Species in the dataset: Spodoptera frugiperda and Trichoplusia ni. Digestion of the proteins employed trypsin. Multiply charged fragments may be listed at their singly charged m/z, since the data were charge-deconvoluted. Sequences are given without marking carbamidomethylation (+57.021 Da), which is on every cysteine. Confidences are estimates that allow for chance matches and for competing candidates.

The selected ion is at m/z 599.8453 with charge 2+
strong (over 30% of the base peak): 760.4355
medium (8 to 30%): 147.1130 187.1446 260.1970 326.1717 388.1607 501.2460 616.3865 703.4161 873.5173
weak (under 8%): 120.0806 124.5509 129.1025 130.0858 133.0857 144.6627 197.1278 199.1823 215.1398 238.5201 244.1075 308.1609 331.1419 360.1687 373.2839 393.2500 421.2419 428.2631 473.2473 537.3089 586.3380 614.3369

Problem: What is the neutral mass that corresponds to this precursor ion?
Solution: Applying (m/z − 1.00728) × 2 yields 1197.676 Da.

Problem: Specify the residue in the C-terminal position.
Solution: It is lysine (K).

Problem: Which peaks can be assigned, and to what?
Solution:
ion	m/z
y1 +K	147.1130
y2 +I	260.1970
y3 +I	373.2839
y5 +GW	616.3865
y6 +S	703.4161
y7 +G	760.4355
y8 +L	873.5173
b3 +(pyro)-QIT	326.1717
y1-18	129.1025
y1-17	130.0858
y8-18^2	428.2631
b3-18	308.1609
b4-18	421.2419
a2	197.1278
internal-IT-28	187.1446
internal-IT	215.1398
internal-GW	244.1075
internal-SGW	331.1419
internal-GSGW	388.1607

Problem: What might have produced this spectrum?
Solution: (pyro)-QITLGSGWIIK
Assignment confidence: high, 99%
Not ruled out: none close

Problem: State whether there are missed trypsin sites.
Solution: Zero missed sites.